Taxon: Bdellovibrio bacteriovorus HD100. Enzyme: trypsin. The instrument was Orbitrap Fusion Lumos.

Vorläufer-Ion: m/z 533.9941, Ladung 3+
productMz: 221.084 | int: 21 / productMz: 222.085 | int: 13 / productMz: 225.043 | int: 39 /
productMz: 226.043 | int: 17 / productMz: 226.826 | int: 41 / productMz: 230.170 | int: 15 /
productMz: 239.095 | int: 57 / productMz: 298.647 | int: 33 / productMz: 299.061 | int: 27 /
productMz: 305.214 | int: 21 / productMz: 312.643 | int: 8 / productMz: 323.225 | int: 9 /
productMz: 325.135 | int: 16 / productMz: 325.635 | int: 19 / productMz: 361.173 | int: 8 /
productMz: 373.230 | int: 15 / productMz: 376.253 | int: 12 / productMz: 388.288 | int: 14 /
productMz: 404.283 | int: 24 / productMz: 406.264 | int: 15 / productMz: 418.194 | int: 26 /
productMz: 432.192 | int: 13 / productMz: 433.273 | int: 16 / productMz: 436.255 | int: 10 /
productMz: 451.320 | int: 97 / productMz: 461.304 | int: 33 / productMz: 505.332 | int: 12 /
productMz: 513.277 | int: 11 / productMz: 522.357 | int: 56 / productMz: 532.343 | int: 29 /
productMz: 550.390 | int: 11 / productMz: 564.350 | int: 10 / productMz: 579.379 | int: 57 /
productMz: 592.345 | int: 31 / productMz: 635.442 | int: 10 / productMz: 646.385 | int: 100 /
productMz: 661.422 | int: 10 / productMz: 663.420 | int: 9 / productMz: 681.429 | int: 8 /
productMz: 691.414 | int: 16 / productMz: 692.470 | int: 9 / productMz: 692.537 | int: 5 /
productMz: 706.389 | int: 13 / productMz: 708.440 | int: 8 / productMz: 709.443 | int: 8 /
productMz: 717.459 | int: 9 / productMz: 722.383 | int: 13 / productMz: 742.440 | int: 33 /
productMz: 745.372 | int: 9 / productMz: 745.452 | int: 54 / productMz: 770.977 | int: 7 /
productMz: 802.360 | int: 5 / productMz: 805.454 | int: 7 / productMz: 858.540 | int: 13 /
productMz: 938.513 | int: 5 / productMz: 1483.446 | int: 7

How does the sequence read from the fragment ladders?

The precursor appears at m/z 533.9941 with charge 3+; its neutral mass is 1598.960 Da.

Here is the y series, read from the C-terminus and starting from water plus a proton (19.018):
y1 451.320: +432.302 = K(+304.21)
y2 522.357: +71.037 = A
y3 579.379: +57.022 = G
y4 742.440: +163.061 = Y
MH+ exceeds the last y ion by 857.53, corresponding to a stretch of undetermined residues

Start at 1.007 (a proton) and follow the b series from the N-terminus:
b1 376.253: +375.246 = A with the terminal +304.21
b2 433.273: +57.020 = G
b3 532.343: +99.070 = V
b4 646.385: +114.042 = N
b5 745.452: +99.067 = V
b6 858.540: +113.088 = L/I

The peptide assignment is [TMTpro]-AGVNVLYGAK[TMTpro], for which the calculated mass is 1598.964 Da. The steps do not tell L from I, so the letters chosen there are not shown by the ladders.

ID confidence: 0.99
Interpreted peaks:
  305.214 whole tag
  376.253 b1
  433.273 b2
  451.320 y1
  505.332 y2-NH3
  522.357 y2
  532.343 b3
  579.379 y3
  646.385 b4
  717.459 a5
  742.440 y4
  745.452 b5
  858.540 b6